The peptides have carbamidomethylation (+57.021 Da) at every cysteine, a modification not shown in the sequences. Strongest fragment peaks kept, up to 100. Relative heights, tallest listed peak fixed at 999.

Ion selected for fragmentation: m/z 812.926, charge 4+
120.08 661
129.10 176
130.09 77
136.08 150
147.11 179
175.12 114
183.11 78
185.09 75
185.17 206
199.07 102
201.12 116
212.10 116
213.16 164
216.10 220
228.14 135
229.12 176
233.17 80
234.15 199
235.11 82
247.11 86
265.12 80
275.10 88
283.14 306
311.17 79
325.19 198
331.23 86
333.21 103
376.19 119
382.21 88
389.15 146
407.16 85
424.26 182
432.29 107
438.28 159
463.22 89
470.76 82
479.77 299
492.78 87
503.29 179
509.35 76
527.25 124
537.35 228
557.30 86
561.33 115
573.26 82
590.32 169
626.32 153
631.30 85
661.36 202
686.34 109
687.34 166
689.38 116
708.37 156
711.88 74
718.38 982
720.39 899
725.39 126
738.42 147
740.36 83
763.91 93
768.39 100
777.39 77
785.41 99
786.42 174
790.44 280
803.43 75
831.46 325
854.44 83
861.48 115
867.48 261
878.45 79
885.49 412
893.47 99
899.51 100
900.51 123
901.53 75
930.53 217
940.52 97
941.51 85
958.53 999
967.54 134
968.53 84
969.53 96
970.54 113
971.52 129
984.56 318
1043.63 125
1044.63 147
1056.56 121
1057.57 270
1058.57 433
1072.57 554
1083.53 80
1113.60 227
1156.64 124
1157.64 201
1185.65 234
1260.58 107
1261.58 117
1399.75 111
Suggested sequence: VPNLIGGSFVESQSSSFIDVINPATQEVVSK
Confidence: secure
Other contenders: -
Chemical formula: C144H230N36O49
Intensity explained: 51%
Cleavages seen: 19 of 30
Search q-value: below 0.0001
Residues the ladder does not order: V1-N3, G6-S8, S12-I18, D19-V20
Fragment matches:
147.11  y1 +K
234.15  y2 +S
333.21  y3 +V
432.29  y4 +V
561.33  y5 +E
689.38  y6 +Q
790.44  y7 +T
861.48  y8 +A
958.53  y9 +P
479.77  y9^2+
1072.57  y10 +N
1185.65  y11 +I
1399.75  y13 +DV
311.17  b3 +VPN
424.26  b4 +L
537.35  b5 +I
738.42  b8 +GGS
885.49  b9 +F
984.56  b10 +V
1113.60  b11 +E
129.10  y1-H2O
130.09  y1-NH3
940.52  y9-H2O
941.51  y9-NH3
470.76  y9-H2O^2+
867.48  b9-H2O
967.54  b10-NH3
509.35  a5
185.17  VI-CO internal
201.12  VE-CO internal
212.10  PN internal
213.16  VI internal
216.10  SQ internal
228.14  NL internal
229.12  VE internal
235.11  SF internal
283.14  NPA internal
325.19  PNL internal
376.19  FVE internal
438.28  PNLI internal
463.22  SFVE internal
527.25  PATQE internal
626.32  PATQEV internal
120.08  imm. F

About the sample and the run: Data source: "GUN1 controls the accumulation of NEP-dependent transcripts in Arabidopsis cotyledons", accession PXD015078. Sample organism: Arabidopsis thaliana. The sample: strain: Col-0; genotype: wild type; material: seedlings (cotyledons); treatment: lincomycin; time: 6 days after sowing; extract: soluble protein fraction. Proteins were proteolysed with trypsin. Instrument: Q Exactive.